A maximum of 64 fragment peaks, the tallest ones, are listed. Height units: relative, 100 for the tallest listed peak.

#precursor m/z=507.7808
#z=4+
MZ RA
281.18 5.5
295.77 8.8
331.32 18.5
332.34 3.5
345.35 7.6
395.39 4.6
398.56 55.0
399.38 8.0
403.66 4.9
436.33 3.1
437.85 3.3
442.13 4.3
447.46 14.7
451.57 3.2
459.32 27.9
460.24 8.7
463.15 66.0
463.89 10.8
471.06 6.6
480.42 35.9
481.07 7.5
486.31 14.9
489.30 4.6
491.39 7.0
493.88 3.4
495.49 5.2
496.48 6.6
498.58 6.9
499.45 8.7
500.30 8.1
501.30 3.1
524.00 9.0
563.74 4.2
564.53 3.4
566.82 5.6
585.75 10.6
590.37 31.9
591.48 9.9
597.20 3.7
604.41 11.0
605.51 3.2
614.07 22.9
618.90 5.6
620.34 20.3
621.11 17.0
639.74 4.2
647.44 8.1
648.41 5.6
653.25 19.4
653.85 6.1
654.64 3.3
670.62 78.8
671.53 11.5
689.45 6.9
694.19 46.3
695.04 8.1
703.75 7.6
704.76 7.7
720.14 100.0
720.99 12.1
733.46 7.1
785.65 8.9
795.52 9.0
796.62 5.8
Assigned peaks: y3+ +GVR (331.32), y4+ +Q (459.32), y5+ +M (590.37), y5++ (295.77), y6+ +V (689.45), b4+ (499.45), b11++ (614.07), b12++ +L (670.62), b12+++ (447.46), b13++ +V (720.14), b13+++ (480.42), b14++ +M (785.65), y4+ iso1 (460.24), y5+ iso1 (591.48)
Candidate sequences:
1. VRNELKDQVSGLVMQGVR (99%)
Elemental formula: C85H150N28O27S
Calculated mass: 2027.0946 Da
Error: -0.2 ppm
Intensity explained: 43%

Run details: The study covers Bathymodiolus thermophilus and Bathymodiolus azoricus. Conditions of this sample: material: gill tissue. Digested with trypsin. Fragment m/z values are accurate only to about 0.5.